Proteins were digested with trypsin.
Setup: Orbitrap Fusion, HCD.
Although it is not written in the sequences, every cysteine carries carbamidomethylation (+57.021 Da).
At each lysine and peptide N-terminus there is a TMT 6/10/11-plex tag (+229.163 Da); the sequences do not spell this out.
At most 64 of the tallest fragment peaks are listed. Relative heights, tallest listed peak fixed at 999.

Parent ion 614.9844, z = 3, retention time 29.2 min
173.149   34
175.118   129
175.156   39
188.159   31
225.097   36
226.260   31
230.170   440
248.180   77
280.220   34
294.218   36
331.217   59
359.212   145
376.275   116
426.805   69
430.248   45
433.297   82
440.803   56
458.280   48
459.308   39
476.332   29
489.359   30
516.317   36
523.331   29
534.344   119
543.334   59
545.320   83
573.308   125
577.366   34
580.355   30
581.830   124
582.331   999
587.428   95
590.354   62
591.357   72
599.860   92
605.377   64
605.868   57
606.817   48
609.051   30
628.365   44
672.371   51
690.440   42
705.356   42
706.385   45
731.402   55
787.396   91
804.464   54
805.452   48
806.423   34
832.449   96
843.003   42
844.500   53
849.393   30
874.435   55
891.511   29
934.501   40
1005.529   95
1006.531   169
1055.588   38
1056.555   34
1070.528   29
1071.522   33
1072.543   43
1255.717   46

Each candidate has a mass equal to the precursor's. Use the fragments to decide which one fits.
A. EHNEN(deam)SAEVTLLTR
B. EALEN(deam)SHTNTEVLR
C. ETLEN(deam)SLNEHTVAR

Option B, EALEN(deam)SHTNTEVLR. Counting the matched b and y ions gives 2 for A, 10 for B and 2 for C.

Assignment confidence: very high
Peak labels: 230.170 whole tag, 359.212 b1, 175.118 y1, 832.449 y7, 787.396 b5, 331.217 a1, 543.334 b3, 874.435 b6, 731.402 y6, 672.371 b4, 430.248 b2, 516.317 y4